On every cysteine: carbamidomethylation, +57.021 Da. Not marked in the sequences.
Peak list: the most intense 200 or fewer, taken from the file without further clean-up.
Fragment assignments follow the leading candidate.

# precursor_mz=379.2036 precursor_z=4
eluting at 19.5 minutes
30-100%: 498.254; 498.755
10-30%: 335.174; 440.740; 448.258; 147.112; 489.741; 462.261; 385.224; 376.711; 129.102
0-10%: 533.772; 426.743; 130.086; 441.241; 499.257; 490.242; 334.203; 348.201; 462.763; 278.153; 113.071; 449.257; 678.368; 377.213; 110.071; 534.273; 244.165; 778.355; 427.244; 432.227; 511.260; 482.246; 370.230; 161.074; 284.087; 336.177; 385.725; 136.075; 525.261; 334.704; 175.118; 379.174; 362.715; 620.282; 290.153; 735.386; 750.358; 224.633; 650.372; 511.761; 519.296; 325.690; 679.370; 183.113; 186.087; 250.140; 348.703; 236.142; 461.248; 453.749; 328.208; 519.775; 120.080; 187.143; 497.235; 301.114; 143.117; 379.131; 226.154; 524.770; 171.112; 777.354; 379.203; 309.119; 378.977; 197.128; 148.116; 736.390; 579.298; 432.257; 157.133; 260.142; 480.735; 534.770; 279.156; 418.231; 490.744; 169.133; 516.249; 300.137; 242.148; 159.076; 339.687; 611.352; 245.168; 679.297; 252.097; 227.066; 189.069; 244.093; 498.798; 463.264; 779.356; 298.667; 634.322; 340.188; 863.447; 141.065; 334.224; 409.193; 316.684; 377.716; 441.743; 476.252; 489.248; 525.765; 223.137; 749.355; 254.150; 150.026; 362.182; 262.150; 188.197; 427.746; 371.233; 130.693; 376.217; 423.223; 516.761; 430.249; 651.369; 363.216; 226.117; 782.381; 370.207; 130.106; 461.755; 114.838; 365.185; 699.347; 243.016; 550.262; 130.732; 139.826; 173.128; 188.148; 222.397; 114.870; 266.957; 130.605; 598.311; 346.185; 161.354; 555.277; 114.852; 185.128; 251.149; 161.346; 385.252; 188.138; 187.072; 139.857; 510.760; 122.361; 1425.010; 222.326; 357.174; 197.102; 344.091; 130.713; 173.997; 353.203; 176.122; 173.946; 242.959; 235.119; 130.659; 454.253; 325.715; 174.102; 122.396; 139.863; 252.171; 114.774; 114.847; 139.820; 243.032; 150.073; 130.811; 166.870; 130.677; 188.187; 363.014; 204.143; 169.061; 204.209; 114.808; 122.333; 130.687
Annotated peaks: 147.112 [y1 +K], 278.153 [y2 +M], 335.174 [y3 +G], 448.258 [y4 +L], 224.633 [y4(2+)], 519.296 [y5 +A], 634.322 [y6 +D], 370.230 [b3 +GRR], 250.140 [b4(2+) +E], 298.667 [b5(2+) +P], 348.201 [b6(2+) +V], 376.711 [b7(2+) +G], 440.740 [b8(2+) +Q], 498.254 [b9(2+) +D], 533.772 [b10(2+) +A], 129.102 [y1-H2O], 130.086 [y1-NH3], 260.142 [y2-H2O], 430.249 [y4-H2O], 197.102 [b2-NH3], 353.203 [b3-NH3], 482.246 [b4-NH3], 579.298 [b5-NH3], 290.153 [b5-NH3(2+)], 678.368 [b6-NH3], 339.687 [b6-NH3(2+)], 735.386 [b7-NH3], 863.447 [b8-NH3], 432.227 [b8-NH3(2+)], 489.248 [b9-H2O(2+)], 489.741 [b9-NH3(2+)], 524.770 [b10-H2O(2+)], 525.261 [b10-NH3(2+)], 379.203 [prec(4+)], 143.117 [int. LG-CO], 157.133 [int. AL-CO], 159.076 [int. DA-CO], 161.074 [int. GM-CO], 169.133 [int. PV-CO], 171.112 [int. LG], 185.128 [int. AL], 186.087 [int. GQ], 187.072 [int. DA], 189.069 [int. GM], 197.128 [int. PV], 242.148 [int. ALG], 244.093 [int. QD], 254.150 [int. PVG], 301.114 [int. GQD], 357.174 [int. DALG], 497.235 [int. PVGQD], 130.106 [y1-H2O 13C], 148.116 [y1 13C], 279.156 [y2 13C], 336.177 [y3 13C], 340.188 [b6-NH3(2+) 13C], 348.703 [b6(2+) 13C], 371.233 [b3 13C], 377.213 [b7(2+) 13C], 377.716 [b7(2+) 13C2], 441.241 [b8(2+) 13C], 441.743 [b8(2+) 13C2], 490.242 [b9-NH3(2+) 13C], 490.744 [b9-NH3(2+) 13C2], 498.755 [b9(2+) 13C], 499.257 [b9(2+) 13C2], 525.765 [b10-NH3(2+) 13C], 534.273 [b10(2+) 13C], 534.770 [b10(2+) 13C2], 679.370 [b6-NH3 13C], 736.390 [b7-NH3 13C]
Sequences that fit:
1. GRREPVGQDALGMK, probability 99%
Molecular formula: C62H108N22O20S; Theoretical neutral mass: 1512.7831 Da; Error: +1.4 ppm; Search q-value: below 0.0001; From protein: Neurogenic locus notch homolog protein 3 (NOTCH3, Q9UM47); Organism: Homo sapiens; Measured neutral mass: 1512.785 Da

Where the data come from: Biological source: Homo sapiens. Experimental condition: strain: U2OS; material: cells; genotype: overexpression of TMEM55B-GFP; extract: GFP immunoprecipitation, gel bands. Enzyme: trypsin. Instrument used: Orbitrap Fusion Lumos. Fragmentation used: HCD.